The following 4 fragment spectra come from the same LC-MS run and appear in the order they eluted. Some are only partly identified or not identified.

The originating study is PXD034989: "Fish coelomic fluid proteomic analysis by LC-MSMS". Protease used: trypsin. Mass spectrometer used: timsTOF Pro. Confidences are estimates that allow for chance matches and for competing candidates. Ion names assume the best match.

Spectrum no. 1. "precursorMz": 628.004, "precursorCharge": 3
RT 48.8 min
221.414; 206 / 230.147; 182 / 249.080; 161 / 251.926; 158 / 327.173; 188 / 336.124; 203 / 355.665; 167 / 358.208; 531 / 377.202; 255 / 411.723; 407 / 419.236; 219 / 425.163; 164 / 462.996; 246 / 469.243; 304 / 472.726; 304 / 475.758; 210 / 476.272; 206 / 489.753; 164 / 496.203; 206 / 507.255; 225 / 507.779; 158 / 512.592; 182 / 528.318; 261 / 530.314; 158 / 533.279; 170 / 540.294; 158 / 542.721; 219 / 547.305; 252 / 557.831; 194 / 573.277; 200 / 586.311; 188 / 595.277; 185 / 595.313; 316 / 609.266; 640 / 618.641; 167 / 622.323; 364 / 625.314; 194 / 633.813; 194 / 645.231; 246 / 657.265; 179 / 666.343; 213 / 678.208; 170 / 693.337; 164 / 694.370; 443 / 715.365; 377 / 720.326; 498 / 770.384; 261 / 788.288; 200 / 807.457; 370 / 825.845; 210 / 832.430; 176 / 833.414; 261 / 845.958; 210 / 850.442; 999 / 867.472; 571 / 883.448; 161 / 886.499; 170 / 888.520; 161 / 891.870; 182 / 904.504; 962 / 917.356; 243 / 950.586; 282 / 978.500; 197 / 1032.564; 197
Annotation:
internal PIF 358.21
y3 377.20
y4 476.27
b8 2+ 489.75
y9-H2O 2+ 507.78
internal PIFAV 528.32
y5 547.31
b10-NH3 2+ 586.31
precursor-NH3 3+ 622.32
y6 694.37
b6-NH3 720.33
y7 807.46
b7-H2O 832.43
b7-NH3 833.41
b7 850.44
y8-H2O 886.50
y8 904.50
b8 978.50
y9 1032.56
First choice: KLEDHNIQPIFAVTEK - good
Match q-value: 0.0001; Stretches of unproven order: K1-I7, T14-K16

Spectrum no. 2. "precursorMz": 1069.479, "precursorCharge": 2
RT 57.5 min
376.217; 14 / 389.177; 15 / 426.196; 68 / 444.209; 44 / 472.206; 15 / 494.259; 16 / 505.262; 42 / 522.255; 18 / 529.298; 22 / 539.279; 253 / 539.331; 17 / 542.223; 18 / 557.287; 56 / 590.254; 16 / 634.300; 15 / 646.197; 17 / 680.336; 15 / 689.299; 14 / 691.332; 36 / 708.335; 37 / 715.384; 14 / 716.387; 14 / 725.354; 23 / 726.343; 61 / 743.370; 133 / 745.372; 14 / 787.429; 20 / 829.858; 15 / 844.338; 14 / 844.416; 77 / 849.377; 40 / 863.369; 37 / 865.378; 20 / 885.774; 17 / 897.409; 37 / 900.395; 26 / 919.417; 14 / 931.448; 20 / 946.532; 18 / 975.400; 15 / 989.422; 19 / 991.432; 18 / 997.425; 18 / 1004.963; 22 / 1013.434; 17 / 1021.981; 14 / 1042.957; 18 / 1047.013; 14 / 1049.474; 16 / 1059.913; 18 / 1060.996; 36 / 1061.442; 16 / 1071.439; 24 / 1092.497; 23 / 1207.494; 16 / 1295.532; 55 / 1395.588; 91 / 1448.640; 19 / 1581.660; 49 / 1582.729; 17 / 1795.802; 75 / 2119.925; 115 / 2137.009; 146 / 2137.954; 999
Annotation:
y3 376.22
b4-H2O 426.20
b4 444.21
y4 505.26
a5 529.30
b5-H2O 539.28
b5 557.29
y5 634.30
y13-H2O 2+ 689.30
y6 691.33
b6-H2O 725.35
b6-NH3 726.34
b6 743.37
b7 844.42
y8 863.37
b8 931.45
y9 991.43
y10 1092.50
y11 1207.49
y13 1395.59
y14 1581.66
y16 1795.80
precursor 2137.95
First choice: DNLTLWTSDTQGDGEEQTK - firm
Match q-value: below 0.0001; Stretches of unproven order: D1-L3, G12-D13, Q17-K19

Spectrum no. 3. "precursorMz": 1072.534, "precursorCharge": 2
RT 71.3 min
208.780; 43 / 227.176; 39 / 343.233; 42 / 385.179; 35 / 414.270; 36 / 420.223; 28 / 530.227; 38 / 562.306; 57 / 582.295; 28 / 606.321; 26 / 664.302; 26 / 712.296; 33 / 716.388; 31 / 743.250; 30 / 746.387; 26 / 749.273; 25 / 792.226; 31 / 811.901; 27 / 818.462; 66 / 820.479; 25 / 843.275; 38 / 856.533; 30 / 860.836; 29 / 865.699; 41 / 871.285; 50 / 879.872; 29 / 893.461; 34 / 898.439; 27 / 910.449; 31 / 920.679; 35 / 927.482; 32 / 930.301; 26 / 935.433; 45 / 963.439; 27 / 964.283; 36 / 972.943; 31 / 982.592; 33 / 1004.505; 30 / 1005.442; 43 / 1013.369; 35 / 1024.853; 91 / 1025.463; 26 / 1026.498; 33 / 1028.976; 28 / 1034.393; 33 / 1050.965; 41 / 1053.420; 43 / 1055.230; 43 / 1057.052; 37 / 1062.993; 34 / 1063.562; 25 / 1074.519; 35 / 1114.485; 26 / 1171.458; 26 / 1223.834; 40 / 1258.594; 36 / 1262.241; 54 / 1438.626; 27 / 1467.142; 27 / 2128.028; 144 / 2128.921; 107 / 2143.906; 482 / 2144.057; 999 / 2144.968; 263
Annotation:
y3 343.23
y4 414.27
b8 746.39
y8 818.46
precursor 2144.06
First choice: VFSNIGGAYDSNTGVFTAPVK - tentative

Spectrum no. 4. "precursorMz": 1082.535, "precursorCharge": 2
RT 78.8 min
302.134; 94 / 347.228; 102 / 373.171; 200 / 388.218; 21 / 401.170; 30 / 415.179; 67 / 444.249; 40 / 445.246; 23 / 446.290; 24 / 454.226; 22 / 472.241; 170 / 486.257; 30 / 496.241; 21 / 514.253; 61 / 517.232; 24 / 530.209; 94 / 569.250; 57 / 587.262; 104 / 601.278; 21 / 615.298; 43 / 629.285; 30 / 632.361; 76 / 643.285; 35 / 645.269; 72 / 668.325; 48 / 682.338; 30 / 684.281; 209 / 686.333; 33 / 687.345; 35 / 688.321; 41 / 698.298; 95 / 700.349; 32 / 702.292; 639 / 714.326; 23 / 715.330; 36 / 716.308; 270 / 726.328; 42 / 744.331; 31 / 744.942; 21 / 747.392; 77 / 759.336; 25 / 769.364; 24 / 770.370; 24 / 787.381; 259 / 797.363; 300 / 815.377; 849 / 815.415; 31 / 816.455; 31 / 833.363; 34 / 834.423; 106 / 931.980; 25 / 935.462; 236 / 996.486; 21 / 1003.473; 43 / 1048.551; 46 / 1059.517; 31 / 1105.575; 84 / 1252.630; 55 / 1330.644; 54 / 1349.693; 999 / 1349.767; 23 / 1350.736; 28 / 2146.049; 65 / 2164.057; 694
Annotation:
b3 302.13
y3 347.23
b4 373.17
internal EAVD 415.18
y4 446.29
b5-H2O 454.23
b5 472.24
b6-H2O 569.25
b6 587.26
y6 632.36
b7-H2O 684.28
b7 702.29
y7 747.39
a8 787.38
b8-H2O 797.36
b8 815.38
y8 834.42
y18 2+ 931.98
y9 935.46
y19 2+ 996.49
y10 1048.55
b10 1059.52
y11 1105.58
y12 1252.63
b13 1330.64
y13 1349.69
precursor 2164.06
First choice: TAEAVDDIPFGITSDDAVISK - firm
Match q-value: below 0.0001; Stretches of unproven order: T1-A2, D16-A17, I19-K21